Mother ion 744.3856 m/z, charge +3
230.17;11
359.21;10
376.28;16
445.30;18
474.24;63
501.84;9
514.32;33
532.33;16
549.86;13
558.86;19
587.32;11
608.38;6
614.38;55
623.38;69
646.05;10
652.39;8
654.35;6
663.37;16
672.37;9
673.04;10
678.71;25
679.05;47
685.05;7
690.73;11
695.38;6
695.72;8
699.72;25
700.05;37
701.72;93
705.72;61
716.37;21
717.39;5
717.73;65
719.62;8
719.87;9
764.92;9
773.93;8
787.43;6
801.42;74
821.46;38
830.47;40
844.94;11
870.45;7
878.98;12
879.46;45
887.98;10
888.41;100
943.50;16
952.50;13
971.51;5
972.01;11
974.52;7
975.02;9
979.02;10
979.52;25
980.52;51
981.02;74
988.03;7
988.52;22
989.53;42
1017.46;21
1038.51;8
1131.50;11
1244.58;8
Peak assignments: y1 +K[+229.1629] = 376.28, y7(2+) = 672.37, y11(2+) = 879.46, b1 +[+229.1629]-E = 359.21, b2 +D = 474.24, b3 +I = 587.32, b4 +E = 716.37, b6 +GD = 888.41, b7 +E = 1017.46, b8 +N = 1131.50, b9 +L = 1244.58, b10(2+) +K[+229.1629] = 801.42, b11(2+) +S = 844.94, y2-H3PO4 = 445.30, y3-H3PO4 = 532.33, y5-H3PO4(2+) = 501.84, y6-H3PO4(2+) = 558.86, y7-H3PO4(2+) = 623.38, y7-H2O(2+) = 663.37, y10-H3PO4(2+) = 773.93, y11-H3PO4(2+) = 830.47, y11-H2O(2+) = 870.45, y12-H3PO4(2+) = 887.98, intact tag = 230.17
Proposed sequence: [+229.1629]-EDIEGDENLK[+229.1629]SS[+79.9663]K[+229.1629] (likely); [+229.1629]-EDIEGDENLK[+229.1629]S[+79.9663]SK[+229.1629] (long shot)
Too few site-determining ions to place the modification firmly.
Source protein: CUGBP Elav-like family member 1 (PF3D7_1359400, Q8IDB7); Residues: 38-50; Neutral mass: 2230.135 Da

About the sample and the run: Sample source (organism): Plasmodium falciparum 3D7. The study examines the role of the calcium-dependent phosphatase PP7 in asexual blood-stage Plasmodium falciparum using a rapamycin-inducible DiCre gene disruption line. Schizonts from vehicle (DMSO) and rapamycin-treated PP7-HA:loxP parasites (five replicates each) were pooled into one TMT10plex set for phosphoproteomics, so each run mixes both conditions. Recorded for this sample: strain: 3D7 DiCre PP7-HA:loxP; material: schizonts (saponin-lysed parasite pellet); medium: RPMI 1640 with Albumax II in human erythrocytes; extract: SMOAC phosphopeptide enrichment, basic reversed-phase fractionation; tmt channels: vehicle (DMSO) vs rapamycin-induced PP7 disruption, 5 each; fraction: fraction 4. Proteolysis was carried out with trypsin. MS2 spectra: CID, acquired on Orbitrap Eclipse.